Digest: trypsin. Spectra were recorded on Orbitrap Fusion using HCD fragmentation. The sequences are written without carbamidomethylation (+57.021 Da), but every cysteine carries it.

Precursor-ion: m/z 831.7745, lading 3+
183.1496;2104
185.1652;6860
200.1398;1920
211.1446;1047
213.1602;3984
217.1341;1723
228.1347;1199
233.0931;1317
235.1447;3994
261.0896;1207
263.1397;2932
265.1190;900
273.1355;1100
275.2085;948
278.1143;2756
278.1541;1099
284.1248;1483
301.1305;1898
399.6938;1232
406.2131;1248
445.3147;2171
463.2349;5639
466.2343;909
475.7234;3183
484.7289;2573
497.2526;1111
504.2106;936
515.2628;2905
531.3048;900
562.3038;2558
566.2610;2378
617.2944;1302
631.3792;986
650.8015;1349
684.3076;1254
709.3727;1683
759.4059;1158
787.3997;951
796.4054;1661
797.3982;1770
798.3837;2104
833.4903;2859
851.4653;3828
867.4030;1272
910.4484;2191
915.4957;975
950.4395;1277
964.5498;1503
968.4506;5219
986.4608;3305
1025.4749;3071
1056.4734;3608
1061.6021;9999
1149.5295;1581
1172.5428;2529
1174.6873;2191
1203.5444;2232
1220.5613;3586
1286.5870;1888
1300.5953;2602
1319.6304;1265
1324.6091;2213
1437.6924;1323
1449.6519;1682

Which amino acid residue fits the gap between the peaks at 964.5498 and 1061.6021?
Observed 97.0523, residue mass 97.0528, matched to proline (P).

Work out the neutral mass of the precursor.
2492.302 Da, which is the difference m/z − 1.00728 multiplied by 3.

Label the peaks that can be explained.
y10 (1061.6021) | b9-H2O (968.4506) | y8 (851.4653) | b11 (1220.5613) | b9 (986.4608) | b4 (515.2628) | b9-H2O²⁺ (484.7289) | b10-H2O²⁺ (566.2610) | y11 (1174.6873) | y4 (445.3147) | b7 (798.3837) | b2 (301.1305) | b10 (1149.5295) | y9 (964.5498) | int(PAD) (284.1248) | int(PIGYAD) (617.2944) | b8-H2O (867.4030) | b12 (1319.6304) | b7²⁺ (399.6938) | b4-H2O (497.2526) | a2 (273.1355) | y6 (631.3792) | y2 (275.2085) | y10²⁺ (531.3048)

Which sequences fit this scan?
  HYTLPADSTYAVLPIGYADGLKK, 0.99
Probable co-eluting peptide: IVYNFDNSFVGGAMK (2+), giving b2 (213.1602) | y2 (278.1541) | y4 (406.2131) | y5 (463.2349) | y6 (562.3038) | y7 (709.3727) | y8 (796.4054) | y9 (910.4484) | y10 (1025.4749) | y11 (1172.5428) | y12 (1286.5870) | y13 (1449.6519)